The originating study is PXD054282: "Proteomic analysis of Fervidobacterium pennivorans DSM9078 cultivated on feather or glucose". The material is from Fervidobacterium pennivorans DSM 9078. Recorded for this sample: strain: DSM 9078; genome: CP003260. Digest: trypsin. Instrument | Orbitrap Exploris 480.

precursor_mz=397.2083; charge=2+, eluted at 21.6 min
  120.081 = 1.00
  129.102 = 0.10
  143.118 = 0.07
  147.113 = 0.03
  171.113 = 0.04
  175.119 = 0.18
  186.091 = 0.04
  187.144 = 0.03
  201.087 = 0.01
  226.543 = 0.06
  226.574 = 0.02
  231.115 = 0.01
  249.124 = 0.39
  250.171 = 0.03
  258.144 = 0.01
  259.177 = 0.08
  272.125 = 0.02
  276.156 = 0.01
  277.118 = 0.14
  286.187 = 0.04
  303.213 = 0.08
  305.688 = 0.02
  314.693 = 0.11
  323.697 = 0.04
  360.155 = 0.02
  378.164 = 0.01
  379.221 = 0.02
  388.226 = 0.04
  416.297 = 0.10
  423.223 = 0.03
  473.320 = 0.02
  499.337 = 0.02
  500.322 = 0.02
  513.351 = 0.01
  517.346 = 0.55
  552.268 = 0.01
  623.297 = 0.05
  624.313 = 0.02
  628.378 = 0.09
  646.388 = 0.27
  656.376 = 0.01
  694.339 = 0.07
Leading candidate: VAAEFEK
Assignment confidence: 0.90
Mods: none | Molecular formula: C36H56N8O12 | Mass error: +0.3 ppm | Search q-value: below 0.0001 | Protein: CRISPR system Cms protein Csm2 (Ferpe_1553, H9UDM7) | Species: Fervidobacterium pennivorans | Termini: one end was not made by the enzyme | Stretches of unproven order: none
Matched peaks: 120.081 imm. F; 129.102 y1-H2O+; 143.118 a2+; 147.113 y1+; 171.113 b2+; 258.144 y2-H2O+; 272.125 internal AAE; 276.156 y2+; 423.223 y3+; 552.268 y4+; 623.297 y5+; 694.339 y6+